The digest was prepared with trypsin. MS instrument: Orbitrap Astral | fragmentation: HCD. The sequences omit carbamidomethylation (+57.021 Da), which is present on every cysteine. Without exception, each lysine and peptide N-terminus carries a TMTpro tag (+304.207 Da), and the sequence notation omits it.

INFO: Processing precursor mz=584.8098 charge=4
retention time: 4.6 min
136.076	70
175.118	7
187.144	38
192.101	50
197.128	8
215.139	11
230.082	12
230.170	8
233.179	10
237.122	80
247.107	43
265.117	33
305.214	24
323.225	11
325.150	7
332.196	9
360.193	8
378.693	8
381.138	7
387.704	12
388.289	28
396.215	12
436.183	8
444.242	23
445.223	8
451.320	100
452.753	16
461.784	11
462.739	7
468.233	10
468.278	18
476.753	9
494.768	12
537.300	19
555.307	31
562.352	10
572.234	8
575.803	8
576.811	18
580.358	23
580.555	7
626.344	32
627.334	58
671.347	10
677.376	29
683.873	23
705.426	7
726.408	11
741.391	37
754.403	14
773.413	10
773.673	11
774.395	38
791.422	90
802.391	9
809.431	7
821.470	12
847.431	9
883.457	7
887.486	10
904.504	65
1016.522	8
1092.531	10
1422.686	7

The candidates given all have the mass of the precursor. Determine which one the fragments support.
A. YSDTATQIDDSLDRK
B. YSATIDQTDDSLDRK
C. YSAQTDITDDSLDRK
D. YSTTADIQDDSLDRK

Result: C, YSAQTDITDDSLDRK. Ion matches (b and y): 5 for A, 7 for B, 10 for C and 5 for D.

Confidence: 99%
Peaks accounted for: 451.32 -> y1, 461.78 -> y5^2, 576.81 -> y7^2, 627.33 -> y8^2, 683.87 -> y9^2, 741.39 -> y10^2, 468.28 -> b1, 555.31 -> b2, 626.34 -> b3, 754.40 -> b4, 705.43 -> y3-17, 847.43 -> y12-17^2, 537.30 -> b2-18, 726.41 -> a4, 580.56 -> parent-17^4, 136.08 -> Y immonium, 305.21 -> tag ion